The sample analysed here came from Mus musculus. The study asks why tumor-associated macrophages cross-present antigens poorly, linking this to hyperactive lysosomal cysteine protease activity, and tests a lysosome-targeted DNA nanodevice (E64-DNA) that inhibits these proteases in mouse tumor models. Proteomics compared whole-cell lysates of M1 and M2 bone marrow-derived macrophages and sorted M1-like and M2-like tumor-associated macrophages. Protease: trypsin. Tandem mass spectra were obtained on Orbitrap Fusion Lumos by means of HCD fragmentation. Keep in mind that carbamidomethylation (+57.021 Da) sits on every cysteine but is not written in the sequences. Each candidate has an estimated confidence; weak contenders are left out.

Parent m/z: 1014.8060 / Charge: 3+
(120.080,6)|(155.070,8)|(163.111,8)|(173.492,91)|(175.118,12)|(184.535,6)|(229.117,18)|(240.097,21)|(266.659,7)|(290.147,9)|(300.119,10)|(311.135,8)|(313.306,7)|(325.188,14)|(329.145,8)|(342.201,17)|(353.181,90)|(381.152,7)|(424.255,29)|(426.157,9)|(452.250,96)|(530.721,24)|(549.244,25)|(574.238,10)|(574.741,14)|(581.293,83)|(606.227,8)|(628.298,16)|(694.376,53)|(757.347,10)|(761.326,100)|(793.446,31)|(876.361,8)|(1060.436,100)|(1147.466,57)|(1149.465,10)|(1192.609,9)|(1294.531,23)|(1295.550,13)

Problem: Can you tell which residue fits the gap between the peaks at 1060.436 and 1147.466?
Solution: Observed difference: 87.030. Matching residue: serine (S). Residue mass: 87.032.

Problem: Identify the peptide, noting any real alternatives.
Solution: [-17.0265]-QQLVELVAEQADLEQAFSPSDPDCVDR
Posterior probability: 99%
Close rivals: none

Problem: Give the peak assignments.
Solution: 120.08 = F immonium | 175.12 = y1 | 229.12 = internal VE | 240.10 = b2 | 290.15 = y2 | 300.12 = internal PSD | 311.14 = internal AEQ-H2O | 325.19 = a3 | 329.15 = internal AEQ | 342.20 = internal LVE | 353.18 = b3 | 424.26 = a4 | 452.25 = b4 | 530.72 = y9++ | 549.24 = y4 | 574.24 = y10++ | 574.74 = y10++ 13C | 581.29 = b5 | 694.38 = b6 | 761.33 = y6 | 793.45 = b7 | 876.36 = y7 | 1060.44 = y9 | 1147.47 = y10 | 1192.61 = b11 | 1294.53 = y11